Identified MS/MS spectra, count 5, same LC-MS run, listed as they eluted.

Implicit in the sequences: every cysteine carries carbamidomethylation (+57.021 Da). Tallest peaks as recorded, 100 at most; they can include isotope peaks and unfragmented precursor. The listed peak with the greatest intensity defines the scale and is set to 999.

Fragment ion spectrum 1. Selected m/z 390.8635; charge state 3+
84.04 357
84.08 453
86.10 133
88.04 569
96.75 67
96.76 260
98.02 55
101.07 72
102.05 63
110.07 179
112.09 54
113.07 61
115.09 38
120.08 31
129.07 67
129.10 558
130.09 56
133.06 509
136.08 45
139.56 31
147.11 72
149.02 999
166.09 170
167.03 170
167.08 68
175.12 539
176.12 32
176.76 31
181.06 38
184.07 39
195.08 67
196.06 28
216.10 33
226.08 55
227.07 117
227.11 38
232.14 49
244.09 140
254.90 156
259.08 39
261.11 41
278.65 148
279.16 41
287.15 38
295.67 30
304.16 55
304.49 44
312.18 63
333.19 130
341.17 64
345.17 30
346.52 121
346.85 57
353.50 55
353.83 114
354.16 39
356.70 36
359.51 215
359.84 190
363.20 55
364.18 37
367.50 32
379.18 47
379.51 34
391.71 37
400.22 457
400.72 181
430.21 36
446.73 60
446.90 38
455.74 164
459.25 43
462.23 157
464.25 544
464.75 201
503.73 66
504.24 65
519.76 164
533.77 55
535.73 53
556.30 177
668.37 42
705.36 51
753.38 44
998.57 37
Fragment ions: 175.12 (y1 +R) | 312.18 (y2 +H) | 459.25 (y3 +F) | 556.30 (y4 +P) | 278.65 (y4²⁺) | 356.70 (y5²⁺ +R) | 400.22 (y6²⁺ +S) | 464.25 (y7²⁺ +Q) | 244.09 (b2 +DQ) | 455.74 (y7-NH3²⁺) | 519.76 (y8-NH3²⁺) | 226.08 (b2-H2O) | 227.07 (b2-NH3) | 88.04 (a1) | 216.10 (a2) | 84.04 (Q-NH3 immonium) | 101.07 (Q immonium) | 110.07 (H immonium) | 112.09 (R-NH3 immonium) | 120.08 (F immonium) | 176.12 (y1+i) | 400.72 (y6²⁺+i) | 464.75 (y7²⁺+i)
Proposed peptide: DQQSRPFHR - almost certain
Modified residues: none; Theoretical neutral mass: 1169.5690 Da; Matched intensity: 40%; Protein match: SH3 domain-containing protein (TRIADDRAFT_55897, B3RW62); Measured neutral mass: 1169.569 Da

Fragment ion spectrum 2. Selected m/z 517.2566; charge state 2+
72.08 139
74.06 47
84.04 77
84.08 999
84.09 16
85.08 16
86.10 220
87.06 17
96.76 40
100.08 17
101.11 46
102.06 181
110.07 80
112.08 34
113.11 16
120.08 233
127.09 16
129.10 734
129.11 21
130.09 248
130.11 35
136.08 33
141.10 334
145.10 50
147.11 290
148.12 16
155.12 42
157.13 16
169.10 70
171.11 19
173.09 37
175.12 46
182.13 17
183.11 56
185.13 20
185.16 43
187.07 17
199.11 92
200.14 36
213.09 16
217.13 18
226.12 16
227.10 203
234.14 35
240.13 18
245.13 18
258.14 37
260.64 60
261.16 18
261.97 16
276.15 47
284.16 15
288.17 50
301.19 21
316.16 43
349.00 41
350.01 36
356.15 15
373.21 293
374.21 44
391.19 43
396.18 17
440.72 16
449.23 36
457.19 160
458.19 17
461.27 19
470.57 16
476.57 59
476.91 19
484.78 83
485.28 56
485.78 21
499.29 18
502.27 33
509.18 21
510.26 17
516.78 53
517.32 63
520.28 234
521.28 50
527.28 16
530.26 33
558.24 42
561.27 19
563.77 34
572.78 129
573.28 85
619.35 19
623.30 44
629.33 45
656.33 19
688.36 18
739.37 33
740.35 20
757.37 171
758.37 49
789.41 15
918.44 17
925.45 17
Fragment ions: 147.11 (y1 +K) | 276.15 (y2 +E) | 258.14 (b2 +KE) | 629.33 (b5 +LEE) | 129.10 (y1-H2O) | 130.09 (y1-NH3) | 240.13 (b2-H2O) | 740.35 (b6-H2O) | 101.11 (a1) | 84.04 (E-H2O immonium) | 84.08 (K-NH3 immonium) | 86.10 (L/I immonium) | 102.06 (E immonium) | 85.08 (K-NH3 immonium+i) | 130.11 (y1-H2O+i) | 148.12 (y1+i)
Proposed peptide: KELEEEEK - highly likely
Modified residues: none; Theoretical neutral mass: 1032.4975 Da; Matched intensity: 41%; Measured neutral mass: 1032.499 Da

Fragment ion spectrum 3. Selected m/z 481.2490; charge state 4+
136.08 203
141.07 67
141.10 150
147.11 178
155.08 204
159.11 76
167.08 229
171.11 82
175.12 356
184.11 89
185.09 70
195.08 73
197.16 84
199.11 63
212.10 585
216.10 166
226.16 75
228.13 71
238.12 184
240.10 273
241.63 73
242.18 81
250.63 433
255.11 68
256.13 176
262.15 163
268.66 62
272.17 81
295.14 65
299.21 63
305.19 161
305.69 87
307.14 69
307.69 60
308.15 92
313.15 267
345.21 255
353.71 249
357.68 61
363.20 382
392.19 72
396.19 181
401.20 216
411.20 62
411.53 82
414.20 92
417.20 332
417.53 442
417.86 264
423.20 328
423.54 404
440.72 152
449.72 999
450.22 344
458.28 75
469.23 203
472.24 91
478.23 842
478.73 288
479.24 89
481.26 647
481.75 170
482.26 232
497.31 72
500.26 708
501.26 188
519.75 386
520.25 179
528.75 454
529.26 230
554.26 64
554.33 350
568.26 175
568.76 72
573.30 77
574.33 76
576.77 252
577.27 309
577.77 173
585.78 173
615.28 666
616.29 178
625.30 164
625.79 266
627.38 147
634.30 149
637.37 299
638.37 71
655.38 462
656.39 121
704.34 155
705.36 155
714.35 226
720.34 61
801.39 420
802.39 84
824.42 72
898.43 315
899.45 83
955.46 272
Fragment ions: 175.12 (y1 +R) | 262.15 (y2 +S) | 363.20 (y3 +T) | 500.26 (y4 +H) | 250.63 (y4²⁺) | 615.28 (y5 +D) | 308.15 (y5²⁺) | 714.35 (y6 +V) | 357.68 (y6²⁺) | 801.39 (y7 +S) | 401.20 (y7²⁺) | 898.43 (y8 +P) | 449.72 (y8²⁺) | 955.46 (y9 +G) | 478.23 (y9²⁺) | 528.75 (y10²⁺ +T) | 585.78 (y11²⁺ +N) | 634.30 (y12²⁺ +P) | 423.20 (y12³⁺) | 242.18 (b2 +KI) | 299.21 (b3 +G) | 497.31 (b5 +PT) | 554.33 (b6 +G) | 655.38 (b7 +T) | 241.63 (y4-H2O²⁺) | 392.19 (y7-H2O²⁺) | 440.72 (y8-H2O²⁺) | 469.23 (y9-H2O²⁺) | 519.75 (y10-H2O²⁺) | 576.77 (y11-H2O²⁺) | 577.27 (y11-NH3²⁺) | 625.30 (y12-H2O²⁺) | 625.79 (y12-NH3²⁺) | 704.34 (y14-H2O²⁺) | 141.10 (b3-H2O²⁺) | 268.66 (b6-H2O²⁺) | 637.37 (b7-H2O) | 627.38 (a7) | 155.08 (internal-GP) | 167.08 (internal-PS-H2O) | 171.11 (internal-IG) | 184.11 (internal-PN-CO) | 185.09 (internal-PS) | 199.11 (internal-PT) | 212.10 (internal-PN) | 216.10 (internal-NT) | 238.12 (internal-GPT-H2O) | 256.13 (internal-GPT) | 295.14 (internal-TPN-H2O) | 313.15 (internal-TPN) | 414.20 (internal-TPNT) | 554.26 (internal-PNTGPS) | 423.54 (y12³⁺+i) | 450.22 (y8²⁺+i) | 478.73 (y9²⁺+i) | 479.24 (y9²⁺+2i) | 501.26 (y4+i) | 520.25 (y10-H2O²⁺+i) | 529.26 (y10²⁺+i) | 577.77 (y11-NH3²⁺+i) | 616.29 (y5+i) | 638.37 (b7-H2O+i) | 656.39 (b7+i) | 802.39 (y7+i)
Proposed peptide: KIGPTGTPNTGPSVDHTSR - almost certain
Modified residues: none; Theoretical neutral mass: 1920.9654 Da; Matched intensity: 74%; Protein match: MAM and LDL-receptor class A domain-containing protein 1 (TRIADDRAFT_59472, B3S5T8); Measured neutral mass: 1920.967 Da

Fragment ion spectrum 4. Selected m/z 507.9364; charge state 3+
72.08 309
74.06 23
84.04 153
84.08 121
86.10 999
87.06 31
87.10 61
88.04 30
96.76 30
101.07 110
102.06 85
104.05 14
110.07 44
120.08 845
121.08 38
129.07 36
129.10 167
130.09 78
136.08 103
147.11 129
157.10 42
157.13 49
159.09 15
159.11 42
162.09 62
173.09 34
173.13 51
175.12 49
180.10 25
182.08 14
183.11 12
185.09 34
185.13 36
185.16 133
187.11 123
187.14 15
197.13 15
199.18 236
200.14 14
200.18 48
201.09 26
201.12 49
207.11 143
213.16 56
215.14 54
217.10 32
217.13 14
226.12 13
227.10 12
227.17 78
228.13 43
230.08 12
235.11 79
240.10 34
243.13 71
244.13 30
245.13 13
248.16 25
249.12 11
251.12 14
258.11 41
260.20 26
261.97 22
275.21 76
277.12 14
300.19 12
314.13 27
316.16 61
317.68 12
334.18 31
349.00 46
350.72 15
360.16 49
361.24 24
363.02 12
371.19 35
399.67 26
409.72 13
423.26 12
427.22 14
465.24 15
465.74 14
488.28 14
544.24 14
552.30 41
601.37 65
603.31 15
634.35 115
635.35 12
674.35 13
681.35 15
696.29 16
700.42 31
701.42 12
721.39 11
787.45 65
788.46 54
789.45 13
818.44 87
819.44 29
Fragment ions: 147.11 (y1 +K) | 74.06 (y1²⁺) | 275.21 (y2 +K) | 634.35 (y5 +PFD) | 317.68 (y5²⁺) | 721.39 (y6 +S) | 818.44 (y7 +P) | 409.72 (y7²⁺) | 235.11 (b2 +FS) | 334.18 (b3 +V) | 129.10 (y1-H2O) | 130.09 (y1-NH3) | 187.11 (y3-NH3²⁺) | 465.24 (y8-NH3²⁺) | 217.10 (b2-H2O) | 316.16 (b3-H2O) | 207.11 (a2) | 157.10 (internal-PS-CO) | 185.09 (internal-PS) | 185.16 (internal-VI-CO) | 213.16 (internal-VI) | 215.14 (internal-IE-CO) | 217.13 (internal-PF-CO) | 226.12 (internal-QP) | 240.10 (internal-EQ-H2O) | 243.13 (internal-IE) | 244.13 (internal-DK) | 245.13 (internal-PF) | 258.11 (internal-EQ) | 300.19 (internal-SVI) | 360.16 (internal-PFD) | 371.19 (internal-IEQ) | 544.24 (internal-PSPFD) | 72.08 (V immonium) | 84.04 (E-H2O immonium) | 84.08 (K-NH3 immonium) | 86.10 (L/I immonium) | 88.04 (D immonium) | 101.07 (Q immonium) | 102.06 (E immonium) | 120.08 (F immonium) | 87.10 (L/I immonium+i) | 121.08 (F immonium+i) | 465.74 (y8-NH3²⁺+i) | 635.35 (y5+i) | 819.44 (y7+i)
Proposed peptide: FSVIEQPSPFDKK - almost certain
Modified residues: none; Theoretical neutral mass: 1520.7875 Da; Matched intensity: 72%; Protein match: Saccharopine dehydrogenase NADP binding domain-containing protein (TRIADDRAFT_63283, B3RVT4); Measured neutral mass: 1520.787 Da
Likely co-fragmented peptide: LDHSENFEEYLK (3+, m/z 508.57): 260.20 (y2) | 423.26 (y3) | 552.30 (y4) | 681.35 (y5) | 696.29 (b6)

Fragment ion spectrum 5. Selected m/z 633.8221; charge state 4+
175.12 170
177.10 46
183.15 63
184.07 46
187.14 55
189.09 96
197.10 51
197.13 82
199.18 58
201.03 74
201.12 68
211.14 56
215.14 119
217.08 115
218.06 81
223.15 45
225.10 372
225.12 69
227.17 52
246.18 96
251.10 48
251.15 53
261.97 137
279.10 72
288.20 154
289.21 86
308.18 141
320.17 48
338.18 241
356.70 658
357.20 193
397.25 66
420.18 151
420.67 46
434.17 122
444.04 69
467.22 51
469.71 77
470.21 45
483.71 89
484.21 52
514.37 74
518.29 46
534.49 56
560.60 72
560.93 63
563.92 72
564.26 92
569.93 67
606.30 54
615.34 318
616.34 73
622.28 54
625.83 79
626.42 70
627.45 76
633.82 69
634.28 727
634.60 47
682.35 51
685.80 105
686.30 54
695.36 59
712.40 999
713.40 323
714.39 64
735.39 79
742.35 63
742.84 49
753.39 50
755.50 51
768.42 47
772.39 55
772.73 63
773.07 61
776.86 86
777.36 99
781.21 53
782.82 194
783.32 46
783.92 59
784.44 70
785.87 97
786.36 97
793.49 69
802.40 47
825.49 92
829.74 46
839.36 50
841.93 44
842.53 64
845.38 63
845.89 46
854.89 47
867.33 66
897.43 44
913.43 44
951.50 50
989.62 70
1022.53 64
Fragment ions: 175.12 (y1 +R) | 288.20 (y2 +L) | 518.29 (y4 +ET) | 615.34 (y5 +P) | 308.18 (y5²⁺) | 712.40 (y6 +P) | 356.70 (y6²⁺) | 825.49 (y7 +L) | 783.92 (y13²⁺) | 753.39 (y19³⁺) | 772.39 (y20³⁺ +G) | 218.06 (b2 +GC) | 867.33 (b8) | 434.17 (b8²⁺) | 483.71 (b9²⁺ +V) | 685.80 (b12²⁺ +YLQ) | 742.35 (b13²⁺ +L) | 785.87 (b14²⁺ +S) | 569.93 (b15³⁺ +H) | 695.36 (y6-NH3) | 776.86 (b14-H2O²⁺) | 777.36 (b14-NH3²⁺) | 845.38 (b15-H2O²⁺) | 633.82 (precursor⁴⁺) | 183.15 (internal-LP-CO) | 187.14 (internal-TL-CO) | 197.10 (internal-SH-CO) | 197.13 (internal-TL-H2O) | 201.12 (internal-LS) | 211.14 (internal-LP) | 215.14 (internal-TL) | 223.15 (internal-HL-CO) | 225.10 (internal-SH) | 251.15 (internal-HL) | 320.17 (internal-LSH-H2O) | 338.18 (internal-LSH) | 357.20 (y6²⁺+i) | 484.21 (b9²⁺+i) | 616.34 (y5+i) | 686.30 (b12²⁺+i) | 713.40 (y6+i) | 742.84 (b13²⁺+i) | 772.73 (y20³⁺+i) | 773.07 (y20³⁺+2i) | 786.36 (b14²⁺+i) | 845.89 (b15-H2O²⁺+i)
Proposed peptide: GCGPDKDHVYLQLSHLPPETLR - almost certain
Modified residues: only the fixed ones; Theoretical neutral mass: 2531.2591 Da; Matched intensity: 58%; Protein match: Succinate dehydrogenase [ubiquinone] flavoprotein subunit, mitochondrial (TRIADDRAFT_38520, B3SD21); Measured neutral mass: 2531.259 Da

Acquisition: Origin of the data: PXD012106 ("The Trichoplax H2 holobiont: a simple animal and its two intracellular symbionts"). Species of origin: Trichoplax sp. H2. The proteins underwent trypsin digestion. Acquired on Q Exactive with HCD.